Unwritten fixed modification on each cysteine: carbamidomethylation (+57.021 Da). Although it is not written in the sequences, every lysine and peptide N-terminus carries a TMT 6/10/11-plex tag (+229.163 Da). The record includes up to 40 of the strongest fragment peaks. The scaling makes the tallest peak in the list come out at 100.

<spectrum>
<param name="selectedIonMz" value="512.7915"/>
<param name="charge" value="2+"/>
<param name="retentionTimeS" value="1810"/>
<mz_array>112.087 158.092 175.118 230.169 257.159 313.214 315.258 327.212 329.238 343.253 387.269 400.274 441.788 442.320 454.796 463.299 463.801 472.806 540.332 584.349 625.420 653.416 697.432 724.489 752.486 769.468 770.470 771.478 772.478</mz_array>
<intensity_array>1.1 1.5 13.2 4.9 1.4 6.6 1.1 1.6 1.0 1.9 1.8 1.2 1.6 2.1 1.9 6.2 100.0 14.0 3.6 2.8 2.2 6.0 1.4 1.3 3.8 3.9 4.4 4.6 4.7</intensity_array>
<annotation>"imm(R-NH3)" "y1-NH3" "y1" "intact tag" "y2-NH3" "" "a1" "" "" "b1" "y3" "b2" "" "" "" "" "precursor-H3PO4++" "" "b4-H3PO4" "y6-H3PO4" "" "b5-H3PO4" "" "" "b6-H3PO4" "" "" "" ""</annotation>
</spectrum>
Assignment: LGGT(+79.97)LVR
Match confidence: high
Modifications: phosphorylation on T4
Chemical formula: C39[13C]4H79N11[15N]O14P
Monoisotopic mass: 1023.5681 Da
Precursor error: +0.4 ppm
Precursor neutral mass: 1023.568 Da
Residues whose order the peaks leave open: G3-T4, L5-V6

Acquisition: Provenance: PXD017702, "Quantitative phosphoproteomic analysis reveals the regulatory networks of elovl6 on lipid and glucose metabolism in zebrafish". This one is from Danio rerio. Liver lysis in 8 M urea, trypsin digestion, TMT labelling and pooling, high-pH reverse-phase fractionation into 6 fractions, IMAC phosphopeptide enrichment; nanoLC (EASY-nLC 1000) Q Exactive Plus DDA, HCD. Experimental condition: material: liver; extract: IMAC phosphopeptide enrichment; tmt mix: wild type and elovl6 knockout livers. Proteolysis: trypsin. Instrument used: Q Exactive Plus. Fragmentation used: HCD.